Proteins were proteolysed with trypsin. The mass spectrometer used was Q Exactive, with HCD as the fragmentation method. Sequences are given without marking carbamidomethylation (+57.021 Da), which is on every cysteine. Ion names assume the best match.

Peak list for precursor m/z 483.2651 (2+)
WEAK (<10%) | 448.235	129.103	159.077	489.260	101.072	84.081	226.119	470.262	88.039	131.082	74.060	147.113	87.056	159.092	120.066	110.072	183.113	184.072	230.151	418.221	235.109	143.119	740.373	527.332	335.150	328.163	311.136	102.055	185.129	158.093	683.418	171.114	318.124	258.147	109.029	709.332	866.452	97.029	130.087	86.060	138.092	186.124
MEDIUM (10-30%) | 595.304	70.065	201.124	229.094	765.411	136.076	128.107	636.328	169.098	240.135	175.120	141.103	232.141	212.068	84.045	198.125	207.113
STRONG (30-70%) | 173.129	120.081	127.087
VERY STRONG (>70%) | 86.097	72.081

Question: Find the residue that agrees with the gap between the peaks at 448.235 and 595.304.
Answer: gap=147.069; residue=phenylalanine (F); residue mass=147.068

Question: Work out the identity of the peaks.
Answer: {"V immonium": 72.081, "T immonium": 74.060, "L/I immonium": 86.097, "F immonium": 120.081, "internal-TG-CO": 131.082, "internal-GL-CO": 143.119, "y(1)-NH3": 158.093, "internal-TG": 159.077, "internal-GL": 171.114, "a(2)": 173.129, "y(1)": 175.120, "b(2)-H2O": 183.113, "b(2)": 201.124, "a(3)": 230.151, "b(3)-H2O": 240.135, "b(3)": 258.147, "y(2)-NH3": 318.124, "y(2)": 335.150, "y(3)": 448.235, "y(4)": 595.304, "y(6)": 765.411, "y(7)": 866.452}

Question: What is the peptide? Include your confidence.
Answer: VTGLFLCR 99%

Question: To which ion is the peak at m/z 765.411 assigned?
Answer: m/z 765.411 is due to y(6), that is, the last 6 residues (GLFLCR), charge 1+.

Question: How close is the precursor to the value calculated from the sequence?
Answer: The calculated m/z comes out at 483.2655, for an error of -0.8 ppm.

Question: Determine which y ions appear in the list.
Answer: y1, y2, y3, y4, y6 and y7.

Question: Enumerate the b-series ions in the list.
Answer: b2 and b3.